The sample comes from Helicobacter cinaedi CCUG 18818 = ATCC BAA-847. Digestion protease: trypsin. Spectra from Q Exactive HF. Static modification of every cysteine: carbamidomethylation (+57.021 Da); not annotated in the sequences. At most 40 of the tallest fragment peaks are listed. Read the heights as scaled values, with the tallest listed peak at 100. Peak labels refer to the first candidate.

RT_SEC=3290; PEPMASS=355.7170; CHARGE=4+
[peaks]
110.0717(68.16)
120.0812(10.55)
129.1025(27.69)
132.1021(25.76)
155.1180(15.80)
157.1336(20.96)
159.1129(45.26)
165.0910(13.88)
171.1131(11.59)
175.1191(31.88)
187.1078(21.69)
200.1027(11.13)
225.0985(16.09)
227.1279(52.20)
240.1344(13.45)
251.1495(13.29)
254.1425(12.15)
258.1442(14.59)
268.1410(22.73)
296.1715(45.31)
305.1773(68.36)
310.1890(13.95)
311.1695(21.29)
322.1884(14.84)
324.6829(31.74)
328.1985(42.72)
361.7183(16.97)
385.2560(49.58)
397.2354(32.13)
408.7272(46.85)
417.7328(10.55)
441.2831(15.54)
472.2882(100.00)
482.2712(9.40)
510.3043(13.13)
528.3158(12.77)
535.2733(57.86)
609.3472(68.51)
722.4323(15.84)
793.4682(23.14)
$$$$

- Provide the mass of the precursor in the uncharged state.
  Taking the proton mass 1.00728 off the m/z and then multiplying by 4 gives 1418.839 Da.

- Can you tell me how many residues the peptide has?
  The peptide has 13 residues.

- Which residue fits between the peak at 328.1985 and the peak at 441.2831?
  Observed 113.0846, residue mass 113.0841, matched to leucine or isoleucine (L/I).

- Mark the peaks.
  175.1191 = y1 +R, 385.2560 = y3 +PI, 472.2882 = y4 +S, 609.3472 = y5 +H, 305.1773 = y5²⁺, 722.4323 = y6 +L, 361.7183 = y6²⁺, 793.4682 = y7 +A, 397.2354 = y7²⁺, 328.1985 = b3 +KQA, 441.2831 = b4 +L, 528.3158 = b5 +S, 296.1715 = y5-H2O²⁺, 240.1344 = b2-NH3, 310.1890 = b3-H2O, 311.1695 = b3-NH3, 510.3043 = b5-H2O, 159.1129 = int SV-CO, 171.1131 = int VA, 187.1078 = int SV, 200.1027 = int QA, 225.0985 = int HS, 251.1495 = int LH, 258.1442 = int SVA, 322.1884 = int ALH, 110.0717 = imm H

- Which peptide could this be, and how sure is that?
  KQALSVALHSPIR (99%)